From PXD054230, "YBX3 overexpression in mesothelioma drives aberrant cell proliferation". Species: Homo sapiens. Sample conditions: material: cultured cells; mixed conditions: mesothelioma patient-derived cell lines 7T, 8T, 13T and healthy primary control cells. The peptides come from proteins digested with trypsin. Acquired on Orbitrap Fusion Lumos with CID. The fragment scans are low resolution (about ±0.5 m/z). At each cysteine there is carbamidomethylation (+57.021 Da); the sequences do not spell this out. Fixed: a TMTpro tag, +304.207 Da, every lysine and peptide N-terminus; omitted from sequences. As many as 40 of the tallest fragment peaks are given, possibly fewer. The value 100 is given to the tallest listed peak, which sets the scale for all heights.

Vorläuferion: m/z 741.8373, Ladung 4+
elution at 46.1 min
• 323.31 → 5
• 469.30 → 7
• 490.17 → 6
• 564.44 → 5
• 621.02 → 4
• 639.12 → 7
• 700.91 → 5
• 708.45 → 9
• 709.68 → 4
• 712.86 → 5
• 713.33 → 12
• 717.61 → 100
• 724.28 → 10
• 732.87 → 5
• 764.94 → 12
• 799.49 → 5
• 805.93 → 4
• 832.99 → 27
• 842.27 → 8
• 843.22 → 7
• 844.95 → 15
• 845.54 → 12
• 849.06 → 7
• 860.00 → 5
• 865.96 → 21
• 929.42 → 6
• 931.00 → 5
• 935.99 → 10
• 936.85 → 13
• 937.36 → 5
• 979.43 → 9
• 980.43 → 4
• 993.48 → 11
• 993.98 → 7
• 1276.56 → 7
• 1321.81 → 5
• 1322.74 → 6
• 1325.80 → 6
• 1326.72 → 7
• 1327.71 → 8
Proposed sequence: AAASGQPRPEMQCPAEHEEDMYR (90%)
Mods: only the fixed ones | Formula: C116[13C]7H191N35[15N]2O42S3 | Theoretical neutral mass: 2963.3285 Da | Mass error: -2.8 ppm | Explained intensity: 31% | Backbone bonds with an ion: 7 of 22 | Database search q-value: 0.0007 | Taxon: Homo sapiens | Neutral mass: 2963.320 Da | Order not shown by the fragments: A1-M11, P14-E16, E19-D20, M21-R23
Fragment annotation: y3 at 469.30; y5 at 713.33; y6 at 842.27; y7 at 979.43; y10 at 1276.56; b11²⁺ at 700.91; b12²⁺ at 764.94; b13²⁺ at 844.95; b16²⁺ at 993.48; b17³⁺ at 708.45; b20³⁺ at 832.99; y7 isotope at 980.43